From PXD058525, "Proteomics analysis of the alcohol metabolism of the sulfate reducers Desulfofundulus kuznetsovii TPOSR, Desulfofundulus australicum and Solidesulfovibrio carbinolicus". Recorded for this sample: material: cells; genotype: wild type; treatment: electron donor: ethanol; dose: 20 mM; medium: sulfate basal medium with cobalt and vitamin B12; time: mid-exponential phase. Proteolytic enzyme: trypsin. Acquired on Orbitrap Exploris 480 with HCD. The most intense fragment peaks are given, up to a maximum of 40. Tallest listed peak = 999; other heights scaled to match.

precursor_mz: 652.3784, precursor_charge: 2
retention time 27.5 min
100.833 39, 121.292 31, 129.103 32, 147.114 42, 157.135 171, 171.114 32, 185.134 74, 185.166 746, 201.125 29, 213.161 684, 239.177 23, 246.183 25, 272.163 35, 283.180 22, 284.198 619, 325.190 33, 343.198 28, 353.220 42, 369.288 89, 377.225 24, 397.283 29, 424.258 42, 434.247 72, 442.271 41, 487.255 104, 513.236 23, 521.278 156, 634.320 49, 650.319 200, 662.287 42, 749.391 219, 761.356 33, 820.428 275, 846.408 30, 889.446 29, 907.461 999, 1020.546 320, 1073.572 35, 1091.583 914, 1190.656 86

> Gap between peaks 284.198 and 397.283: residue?
Observed difference: 113.085. Matching residue: leucine or isoleucine (L/I). Residue mass: 113.084.

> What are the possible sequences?
IVAISAVESGMVK - 0.90

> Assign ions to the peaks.
147.114 is y(1) | 246.183 is y(2) | 377.225 is y(3) | 434.247 is y(4) | 521.278 is y(5) | 650.319 is y(6) | 749.391 is y(7) | 820.428 is y(8) | 907.461 is y(9) | 1020.546 is y(10) | 1091.583 is y(11) | 1190.656 is y(12) | 213.161 is b(2) | 284.198 is b(3) | 397.283 is b(4) | 129.103 is y(1)-H2O | 889.446 is y(9)-H2O | 1073.572 is y(11)-H2O | 185.166 is a(2) | 369.288 is a(4) | 171.114 is internal VA | 201.125 is internal IS | 272.163 is internal AIS | 343.198 is internal AISA

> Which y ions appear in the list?
y1, y2, y3, y4, y5, y6, y7, y8, y9, y10, y11 and y12.

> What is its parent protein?
Membrane fusion protein biotin-lipoyl like domain-containing protein (C3Y92_05345, A0A4P6HI28, Solidesulfovibrio carbinolicus), residues 56 to 68.

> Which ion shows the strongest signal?
It is y(9) at m/z 907.461: the last 9 residues (SAVESGMVK), charge 1+.